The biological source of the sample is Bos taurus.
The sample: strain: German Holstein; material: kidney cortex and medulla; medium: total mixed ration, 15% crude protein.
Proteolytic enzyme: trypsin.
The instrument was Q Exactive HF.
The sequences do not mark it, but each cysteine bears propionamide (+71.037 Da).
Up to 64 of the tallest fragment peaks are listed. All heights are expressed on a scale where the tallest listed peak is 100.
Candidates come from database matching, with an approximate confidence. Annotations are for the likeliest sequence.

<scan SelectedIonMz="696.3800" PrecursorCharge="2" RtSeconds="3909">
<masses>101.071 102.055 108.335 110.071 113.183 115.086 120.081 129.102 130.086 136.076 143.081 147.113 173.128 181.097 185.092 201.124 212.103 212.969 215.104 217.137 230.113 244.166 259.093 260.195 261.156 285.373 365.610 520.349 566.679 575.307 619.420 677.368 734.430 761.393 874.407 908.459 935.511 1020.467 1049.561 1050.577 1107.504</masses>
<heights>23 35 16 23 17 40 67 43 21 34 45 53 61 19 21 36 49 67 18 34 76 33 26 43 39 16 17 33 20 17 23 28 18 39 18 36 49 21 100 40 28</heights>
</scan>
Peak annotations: 147.113 y1, 260.195 y2, 520.349 y4, 619.420 y5, 935.511 y8, 1049.561 y9, 143.081 b2, 230.113 b3, 129.102 y1-18, 130.086 y1-17, 212.103 b3-18, 115.086 a2, 173.128 internal-SL-28, 201.124 internal-SL, 215.104 internal-DV, 120.081 imm. F
Leading candidate: AASLNSNDVFILK - 99%
Mods: none | Formula: C62H102N16O20 | Theoretical neutral mass: 1390.7456 Da | Matched intensity: 52% | Organism: Bos taurus | Neutral mass: 1390.745 Da